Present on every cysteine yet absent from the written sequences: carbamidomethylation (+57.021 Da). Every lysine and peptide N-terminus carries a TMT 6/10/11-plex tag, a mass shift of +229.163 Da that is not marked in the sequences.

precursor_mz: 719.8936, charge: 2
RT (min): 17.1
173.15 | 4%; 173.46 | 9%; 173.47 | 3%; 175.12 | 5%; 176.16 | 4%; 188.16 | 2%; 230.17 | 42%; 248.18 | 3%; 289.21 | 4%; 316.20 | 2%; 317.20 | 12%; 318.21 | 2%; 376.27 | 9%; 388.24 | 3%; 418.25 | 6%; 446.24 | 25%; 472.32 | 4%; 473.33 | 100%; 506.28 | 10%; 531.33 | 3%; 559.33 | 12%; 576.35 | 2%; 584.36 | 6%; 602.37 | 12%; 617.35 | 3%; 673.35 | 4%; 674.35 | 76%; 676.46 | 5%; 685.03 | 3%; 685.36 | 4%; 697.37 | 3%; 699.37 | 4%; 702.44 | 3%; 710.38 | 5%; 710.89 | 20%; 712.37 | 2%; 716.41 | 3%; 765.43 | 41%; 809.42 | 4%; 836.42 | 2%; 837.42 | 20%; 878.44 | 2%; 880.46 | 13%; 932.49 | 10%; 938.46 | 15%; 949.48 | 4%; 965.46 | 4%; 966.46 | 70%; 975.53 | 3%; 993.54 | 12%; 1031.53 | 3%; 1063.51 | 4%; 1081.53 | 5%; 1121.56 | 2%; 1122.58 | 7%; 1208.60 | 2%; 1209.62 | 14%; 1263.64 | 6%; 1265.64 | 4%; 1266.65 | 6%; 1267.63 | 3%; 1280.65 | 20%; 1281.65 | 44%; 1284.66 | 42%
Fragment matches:
intact tag: 230.17
a1: 289.21
b1: 317.20
y1: 376.27
a2: 418.25
b2: 446.24
y2: 473.33
a3: 531.33
b3: 559.33
y3-H2O: 584.36
y3: 602.37
b4: 674.35
p-H2O++: 710.89
y4: 765.43
a5: 809.42
b5: 837.42
y5: 880.46
a6: 938.46
b6: 966.46
y6-H2O: 975.53
y6: 993.54
b7: 1063.51
y7: 1122.58
Top hit: SELDYEPK, probability 99%
Molecular formula: C59[13C]8H105N11[15N]2O21
Theoretical neutral mass: 1437.7757 Da
Error: -2.1 ppm
Intensity explained: 66%
Taxon: Chaetomium thermophilum
Precursor neutral mass: 1437.773 Da
Order not fixed by the main ion series: none

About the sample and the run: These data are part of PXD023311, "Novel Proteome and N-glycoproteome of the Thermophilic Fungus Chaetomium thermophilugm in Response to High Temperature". Species of origin: Thermochaetoides thermophila. Experimental condition: strain: CGMCC 3.17990; material: mycelium; medium: CCM medium; time: 3 days growth; temperature: 30, 50 and 55 °C mixed in one TMT set; fraction: 3. Proteolysis: trypsin. Tandem mass spectra were obtained on Q Exactive Plus by means of HCD fragmentation.